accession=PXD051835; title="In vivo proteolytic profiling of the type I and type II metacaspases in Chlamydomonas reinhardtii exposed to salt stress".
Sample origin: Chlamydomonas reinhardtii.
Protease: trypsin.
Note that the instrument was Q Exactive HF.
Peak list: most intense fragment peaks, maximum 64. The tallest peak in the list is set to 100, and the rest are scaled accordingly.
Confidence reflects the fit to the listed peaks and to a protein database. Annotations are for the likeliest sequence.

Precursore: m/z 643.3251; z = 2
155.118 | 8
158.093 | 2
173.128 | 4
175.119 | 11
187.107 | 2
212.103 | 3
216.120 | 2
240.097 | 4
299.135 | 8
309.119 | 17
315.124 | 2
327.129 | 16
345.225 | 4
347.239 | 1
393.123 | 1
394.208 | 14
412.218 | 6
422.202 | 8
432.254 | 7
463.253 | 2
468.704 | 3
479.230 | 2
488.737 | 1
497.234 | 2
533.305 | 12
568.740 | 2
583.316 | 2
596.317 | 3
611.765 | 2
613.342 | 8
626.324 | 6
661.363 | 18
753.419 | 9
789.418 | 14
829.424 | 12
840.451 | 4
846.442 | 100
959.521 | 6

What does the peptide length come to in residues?
Its length is 13 residues.

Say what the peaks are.
175.119 y1 +R | 345.225 y3 +GI | 432.254 y4 +S | 533.305 y5 +T | 661.363 y6 +Q | 789.418 y7 +Q | 846.442 y8 +G | 959.521 y9 +I | 240.097 b3 +[-17.0265]-QGA | 327.129 b4 +S | 497.234 b6 +IG | 158.093 y1-NH3 | 829.424 y8-NH3 | 309.119 b4-H2O | 422.202 b5-H2O | 479.230 b6-H2O | 212.103 a3 | 299.135 a4

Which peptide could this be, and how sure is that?
[-17.0265]-QGASIGQQTSGIR, secure

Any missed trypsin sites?
No missed cleavages.

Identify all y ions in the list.
y1, y3, y4, y5, y6, y7, y8 and y9.